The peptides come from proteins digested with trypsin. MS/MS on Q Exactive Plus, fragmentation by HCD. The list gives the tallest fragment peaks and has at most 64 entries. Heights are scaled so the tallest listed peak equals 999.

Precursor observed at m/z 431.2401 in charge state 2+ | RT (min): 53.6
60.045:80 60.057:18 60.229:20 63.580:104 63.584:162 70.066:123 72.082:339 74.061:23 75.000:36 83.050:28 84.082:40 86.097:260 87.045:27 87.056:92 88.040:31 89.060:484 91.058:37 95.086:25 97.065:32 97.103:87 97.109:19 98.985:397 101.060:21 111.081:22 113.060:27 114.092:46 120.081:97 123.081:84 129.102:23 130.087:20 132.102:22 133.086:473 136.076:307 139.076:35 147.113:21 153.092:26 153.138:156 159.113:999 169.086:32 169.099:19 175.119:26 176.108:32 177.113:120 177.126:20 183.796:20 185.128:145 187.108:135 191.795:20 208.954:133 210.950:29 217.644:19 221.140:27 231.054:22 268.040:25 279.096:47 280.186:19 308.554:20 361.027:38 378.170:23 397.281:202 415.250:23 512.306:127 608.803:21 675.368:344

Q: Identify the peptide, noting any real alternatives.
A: SVYDVLR[+10.0083]
ID confidence: 0.95

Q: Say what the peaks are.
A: 60.05 is a1, 72.08 is imm V, 86.10 is imm L/I, 88.04 is imm D, 136.08 is imm Y, 159.11 is a2, 169.10 is b2-H2O, 185.13 is y1, 187.11 is b2, 279.10 is int YD, 378.17 is int VYD, 397.28 is y3, 512.31 is y4, 675.37 is y5

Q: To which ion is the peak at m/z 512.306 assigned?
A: For m/z 512.306, the assignment is y4: the last 4 residues (DVLR), charge 1+.